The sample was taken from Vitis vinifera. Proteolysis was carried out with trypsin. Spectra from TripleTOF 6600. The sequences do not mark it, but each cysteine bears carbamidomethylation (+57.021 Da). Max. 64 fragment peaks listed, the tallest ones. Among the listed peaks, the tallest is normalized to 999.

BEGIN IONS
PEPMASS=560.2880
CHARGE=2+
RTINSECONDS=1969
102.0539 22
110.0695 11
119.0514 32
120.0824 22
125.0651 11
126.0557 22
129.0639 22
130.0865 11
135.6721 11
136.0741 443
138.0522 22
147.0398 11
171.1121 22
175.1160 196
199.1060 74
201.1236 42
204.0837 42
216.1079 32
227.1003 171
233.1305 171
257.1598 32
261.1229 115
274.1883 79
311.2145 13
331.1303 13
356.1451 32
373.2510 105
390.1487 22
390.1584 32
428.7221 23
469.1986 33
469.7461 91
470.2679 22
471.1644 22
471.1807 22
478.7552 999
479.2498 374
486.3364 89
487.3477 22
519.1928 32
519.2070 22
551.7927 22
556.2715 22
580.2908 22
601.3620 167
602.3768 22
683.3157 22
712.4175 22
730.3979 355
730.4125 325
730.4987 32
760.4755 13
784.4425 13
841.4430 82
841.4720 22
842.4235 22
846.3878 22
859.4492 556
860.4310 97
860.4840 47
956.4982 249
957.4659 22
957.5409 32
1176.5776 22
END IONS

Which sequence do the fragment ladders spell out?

The precursor m/z of 560.2880 at charge 2+ translates to a neutral mass of 1118.561 Da.

y ladder, read from the C-terminal end, beginning with water plus a proton (19.018):
y1 175.1160: +156.0982 = R
y2 274.1883: +99.0723 = V
y3 373.2510: +99.0627 = V
y4 486.3364: +113.0854 = L/I
y5 601.3620: +115.0256 = D
y6 730.4125: +129.0505 = E
y7 859.4492: +129.0367 = E
y8 956.4982: +97.0490 = P
From: last y ion; to: whole peptide (MH+); difference: 163.07 = Y

Here is the b series, read from the N-terminus and starting from a proton (1.007):
b2 261.1229: +260.1156 = tentatively L/I + M(+15.99), or P + Y, order unknown
b3 390.1584: +129.0355 = E
b4 519.2070: +129.0486 = E
b ion 846.3878: +327.1808 = a gap, left open
MH+ less water exceeds the last b ion by 255.17, corresponding to tentatively R + V, order unknown

Matched peptide: YPEEDLVVR. Calculated mass: 1118.561 Da. Note that the steps do not separate L from I.

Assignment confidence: 99%
Fragment matches: 478.7552: y8++, 859.4492: y7, 136.0741: immonium Y, 479.2498: y8++ 13C, 730.4125: y6, 956.4982: y8, 175.1160: y1, 227.1003: PE internal, 233.1305: a2, 601.3620: y5, 261.1229: b2, 373.2510: y3, 469.7461: y8-H2O++, 486.3364: y4, 841.4430: y7-H2O, 274.1883: y2, 199.1060: PE-CO internal, 257.1598: y2-NH3, 356.1451: PEE internal, 390.1584: b3, 102.0539: immonium E, 471.1644: PEED internal, 487.3477: y4 13C, 519.2070: b4, 683.3157: PEEDLV internal, 842.4235: y7-NH3, 846.3878: b7